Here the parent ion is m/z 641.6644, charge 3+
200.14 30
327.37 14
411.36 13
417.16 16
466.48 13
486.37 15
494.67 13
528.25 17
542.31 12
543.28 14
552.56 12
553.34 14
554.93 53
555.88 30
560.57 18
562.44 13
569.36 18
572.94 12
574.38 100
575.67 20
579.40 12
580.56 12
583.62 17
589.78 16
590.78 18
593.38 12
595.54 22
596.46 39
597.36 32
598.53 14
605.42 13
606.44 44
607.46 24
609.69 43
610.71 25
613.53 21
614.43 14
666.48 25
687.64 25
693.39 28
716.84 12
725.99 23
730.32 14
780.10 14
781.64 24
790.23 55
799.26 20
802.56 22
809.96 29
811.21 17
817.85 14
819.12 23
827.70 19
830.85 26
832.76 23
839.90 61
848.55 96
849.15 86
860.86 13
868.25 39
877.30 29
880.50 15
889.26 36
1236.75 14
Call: (cam)-GLVQHTPTDDDISNLLK [70%]; or another sequence or form [30%]
Observed mass: 1921.971 Da
Identified fragments: 200.14 = a(2); 327.37 = b(3); 574.38 = y(5); 666.48 = y(12)++ or b(12)-H2O++; 687.64 = y(6); 693.39 = b(6); 790.23 = b(7) or y(14)-H2O++; 799.26 = y(14)++; 802.56 = y(7); 832.76 = b(15)++; 848.55 = y(15)++; 889.26 = b(16)++; 1236.75 = b(11)

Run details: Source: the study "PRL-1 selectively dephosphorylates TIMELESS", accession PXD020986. The biological source of the sample is Drosophila melanogaster. Experimental condition: strain: S2; material: cells, immunoprecipitated gel band. Proteins were digested with trypsin. The measurements used LTQ Orbitrap Elite as the mass spectrometer and CID for fragmentation. Fragment tolerance: 0.5 m/z.